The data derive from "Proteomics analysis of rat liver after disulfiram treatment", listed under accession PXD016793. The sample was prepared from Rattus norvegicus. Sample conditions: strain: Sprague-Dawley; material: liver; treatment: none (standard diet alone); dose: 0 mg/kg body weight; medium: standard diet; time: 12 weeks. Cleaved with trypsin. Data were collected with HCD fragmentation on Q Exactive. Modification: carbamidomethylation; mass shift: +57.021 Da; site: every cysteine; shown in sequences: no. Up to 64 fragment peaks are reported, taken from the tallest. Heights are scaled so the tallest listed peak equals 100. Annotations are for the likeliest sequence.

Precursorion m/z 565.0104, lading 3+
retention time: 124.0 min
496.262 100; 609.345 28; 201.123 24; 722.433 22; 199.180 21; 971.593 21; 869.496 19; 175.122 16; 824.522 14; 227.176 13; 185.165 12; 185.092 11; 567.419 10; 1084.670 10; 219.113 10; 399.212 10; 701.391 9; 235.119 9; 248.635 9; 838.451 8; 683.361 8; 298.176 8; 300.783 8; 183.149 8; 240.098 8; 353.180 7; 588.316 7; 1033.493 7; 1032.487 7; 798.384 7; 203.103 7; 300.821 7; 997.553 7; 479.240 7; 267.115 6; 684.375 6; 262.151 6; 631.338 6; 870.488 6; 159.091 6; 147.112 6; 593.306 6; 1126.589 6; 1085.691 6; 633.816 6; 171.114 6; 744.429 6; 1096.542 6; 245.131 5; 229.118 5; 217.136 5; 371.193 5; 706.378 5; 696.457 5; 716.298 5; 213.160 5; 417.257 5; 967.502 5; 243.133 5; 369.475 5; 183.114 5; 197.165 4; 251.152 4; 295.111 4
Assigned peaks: 496.262 (y4) | 609.345 (y5) | 722.433 (y6) | 199.180 (internal-LL-CO) | 971.593 (b8) | 869.496 (y7) | 175.122 (y1) | 824.522 (b7) | 227.176 (internal-LL) | 185.165 (internal-VL-CO) | 567.419 (b5) | 1084.670 (b9) | 399.212 (y3) | 235.119 (internal-PH) | 248.635 (y4^2+) | 353.180 (internal-LEQ-H2O) | 997.553 (y8) | 479.240 (y4-NH3) | 262.151 (y2) | 1126.589 (y9) | 371.193 (internal-LEQ) | 696.457 (b6) | 213.160 (internal-VL) | 243.133 (internal-LE)
ID: KVLLLEQFLLPHSR
Assignment confidence: 0.99
Competing matches: none close
Chemical formula: C80H133N21O19
Calculated monoisotopic mass: 1692.0087 Da
Bond coverage: 9 of 13
Source protein: Pipecolic acid and sarcosine oxidase (Pipox, F7EUG0)
Position in protein: 62-75
Order not fixed by the main ion series: K1-L5
Further peaks fit a co-eluting peptide: WGDEVEYMLVSFDHENRK (4+, m/z 564.26): 147.112 (y1) | 417.257 (y3) | 683.361 (y5) | 798.384 (y6) | 1032.487 (y8)